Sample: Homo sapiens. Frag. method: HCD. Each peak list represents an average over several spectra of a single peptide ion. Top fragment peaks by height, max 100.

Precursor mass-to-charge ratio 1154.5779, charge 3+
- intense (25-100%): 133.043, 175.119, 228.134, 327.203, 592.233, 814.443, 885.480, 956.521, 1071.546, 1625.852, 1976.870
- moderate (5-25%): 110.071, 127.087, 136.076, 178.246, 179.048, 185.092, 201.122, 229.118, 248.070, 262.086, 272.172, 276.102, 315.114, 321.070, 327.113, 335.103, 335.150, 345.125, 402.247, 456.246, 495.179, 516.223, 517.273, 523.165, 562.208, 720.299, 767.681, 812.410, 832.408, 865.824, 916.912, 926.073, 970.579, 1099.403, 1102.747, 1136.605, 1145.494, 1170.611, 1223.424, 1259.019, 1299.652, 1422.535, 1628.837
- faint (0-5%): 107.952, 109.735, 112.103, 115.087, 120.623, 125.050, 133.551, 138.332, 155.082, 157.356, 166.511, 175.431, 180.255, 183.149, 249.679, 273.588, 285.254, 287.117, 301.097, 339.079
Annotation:
mz,ion
110.071,imm. H
133.043,imm. C(cam)
175.119,y1
201.122,internal-TV
228.134,internal-LN
229.118,internal-EV
327.203,internal-LNV
402.247,y3
456.246,internal-LNVE
517.273,y4
720.299,b6-NH3
814.443,y7
885.480,y8
956.521,y9
1071.546,y10
1170.611,y11
1299.652,y12
1625.852,y15
Candidate: HEQEVNTLRC[Carbamidomethyl]QLGDRLNVEVDAAPTVDLNR (90%)
Mods: carbamidomethylation on C10
Chemical formula: C143H237N47O51S
Calculated monoisotopic mass: 3460.7117 Da
Matched intensity: 56%
Source protein: Keratin, type I cuticular Ha1 (KRT31, Q15323)
Residues: 194-223
Organism: Homo sapiens